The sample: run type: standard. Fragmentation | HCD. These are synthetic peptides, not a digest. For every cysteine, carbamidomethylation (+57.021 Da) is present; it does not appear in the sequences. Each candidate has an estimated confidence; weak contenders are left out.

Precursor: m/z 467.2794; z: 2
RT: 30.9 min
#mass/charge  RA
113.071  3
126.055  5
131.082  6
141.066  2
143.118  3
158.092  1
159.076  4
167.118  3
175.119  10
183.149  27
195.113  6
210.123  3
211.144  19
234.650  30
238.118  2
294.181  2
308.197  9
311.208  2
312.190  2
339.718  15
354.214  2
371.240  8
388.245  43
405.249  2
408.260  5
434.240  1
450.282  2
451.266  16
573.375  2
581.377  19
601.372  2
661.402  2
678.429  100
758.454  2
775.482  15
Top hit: GTPPLPPVR - confident
Mods: none | Theoretical neutral mass: 932.5444 Da | Backbone bonds with an ion: 6 of 8 | Residues whose order the peaks leave open: G1-T2, P7-V8
Fragment matches: 175.12 is y1 | 371.24 is y3 | 234.65 is y4(2+) | 581.38 is y5 | 678.43 is y6 | 339.72 is y6(2+) | 775.48 is y7 | 388.25 is y7(2+) | 159.08 is b2 | 158.09 is y1-NH3 | 354.21 is y3-NH3 | 450.28 is y4-H2O | 451.27 is y4-NH3 | 661.40 is y6-NH3 | 758.45 is y7-NH3 | 141.07 is b2-H2O | 238.12 is b3-H2O | 131.08 is a2 | 167.12 is internal PP-CO | 183.15 is internal PL-CO | 195.11 is internal PP | 211.14 is internal PL | 294.18 is internal PPV | 308.20 is internal PPL | 405.25 is internal PPLP | 601.37 is internal PPLPPV